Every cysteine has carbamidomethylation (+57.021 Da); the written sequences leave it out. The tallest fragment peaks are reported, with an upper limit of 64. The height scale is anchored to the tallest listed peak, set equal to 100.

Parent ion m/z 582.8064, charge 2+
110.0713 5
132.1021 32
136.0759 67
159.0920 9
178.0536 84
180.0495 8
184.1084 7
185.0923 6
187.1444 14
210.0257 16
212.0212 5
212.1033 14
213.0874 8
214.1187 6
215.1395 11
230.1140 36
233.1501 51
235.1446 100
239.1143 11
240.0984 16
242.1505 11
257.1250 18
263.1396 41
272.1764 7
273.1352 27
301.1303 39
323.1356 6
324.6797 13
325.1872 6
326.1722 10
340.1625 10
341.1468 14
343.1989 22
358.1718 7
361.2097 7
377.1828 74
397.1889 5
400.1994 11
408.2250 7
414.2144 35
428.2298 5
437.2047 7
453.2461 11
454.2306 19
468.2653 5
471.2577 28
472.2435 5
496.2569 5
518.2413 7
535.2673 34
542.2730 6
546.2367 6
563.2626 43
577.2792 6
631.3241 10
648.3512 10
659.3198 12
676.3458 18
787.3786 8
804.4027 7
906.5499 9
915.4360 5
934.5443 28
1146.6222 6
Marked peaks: [(132.10, "y1 +I"), (233.15, "y2 +T"), (361.21, "y3 +Q"), (263.14, "b2 +YV"), (377.18, "b3 +N"), (563.26, "b4 +W"), (676.35, "b5 +I"), (804.40, "b6 +Q"), (215.14, "y2-H2O"), (343.20, "y3-H2O"), (471.26, "y4-H2O"), (472.24, "y4-NH3"), (546.24, "b4-NH3"), (659.32, "b5-NH3"), (787.38, "b6-NH3"), (915.44, "b7-NH3"), (235.14, "a2"), (535.27, "a4"), (648.35, "a5"), (212.10, "internal QT-H2O"), (214.12, "internal VN"), (230.11, "internal QT"), (242.15, "internal IQ"), (257.13, "internal QQ"), (273.14, "internal NW-CO"), (301.13, "internal NW"), (340.16, "internal QQT-H2O"), (358.17, "internal QQT"), (400.20, "internal VNW"), (414.21, "internal NWI"), (428.23, "internal WIQ"), (542.27, "internal NWIQ"), (136.08, "imm. Y"), (159.09, "imm. W")]
Match: YVNWIQQTI
Chance of being right: 0.99
Monoisotopic mass: 1163.5975 Da; Precursor mass error: +0.6 ppm; Share of listed intensity explained: 69%; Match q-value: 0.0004; Termini: one end was not made by the enzyme

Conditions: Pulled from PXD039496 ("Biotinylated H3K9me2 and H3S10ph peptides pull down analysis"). The sample was prepared from Mus musculus. Sample details: strain: EGFP-SSC cell line; material: spermatogonial stem cell lysate; time: 48 h differentiation co-culture; extract: biotin-streptavidin peptide pull-down, on-bead digest. Proteins were digested with trypsin. Instrument | Orbitrap Fusion Lumos. These are deconvoluted peaks, so an ion of higher charge, the precursor included, can appear at its 1+ m/z.